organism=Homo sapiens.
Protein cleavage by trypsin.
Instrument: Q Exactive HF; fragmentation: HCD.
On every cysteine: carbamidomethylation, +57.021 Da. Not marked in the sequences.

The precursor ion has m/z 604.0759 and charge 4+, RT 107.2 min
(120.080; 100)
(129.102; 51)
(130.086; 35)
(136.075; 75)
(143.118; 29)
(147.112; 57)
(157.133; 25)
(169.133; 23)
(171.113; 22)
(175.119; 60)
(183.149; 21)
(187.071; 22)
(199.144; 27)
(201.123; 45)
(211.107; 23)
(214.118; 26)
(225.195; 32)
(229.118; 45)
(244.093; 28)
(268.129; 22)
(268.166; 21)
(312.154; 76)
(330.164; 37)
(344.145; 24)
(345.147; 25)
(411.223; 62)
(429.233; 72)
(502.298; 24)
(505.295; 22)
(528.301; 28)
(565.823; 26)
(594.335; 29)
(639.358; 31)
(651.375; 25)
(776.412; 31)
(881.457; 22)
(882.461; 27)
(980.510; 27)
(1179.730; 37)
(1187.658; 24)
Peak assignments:
y1	147.112
y4	502.298
y5	639.358
y6	776.412
y10(2+)	565.823
y11	1187.658
y11(2+)	594.335
b2	229.118
b3	330.164
b4	429.233
b5	528.301
y1-18	129.102
y1-17	130.086
b2-18	211.107
b3-18	312.154
b4-18	411.223
a2	201.123
int(LG-28)	143.118
int(LG)	171.113
int(EG)	187.071
int(VV)	199.144
int(VN)	214.118
int(GDA)	244.093
Top hit: (+26)-TTTVVNVEGDALGAGILHHLNQK
Confidence in the match: tentative
Other possibilities: none
Measured neutral mass: 2412.274 Da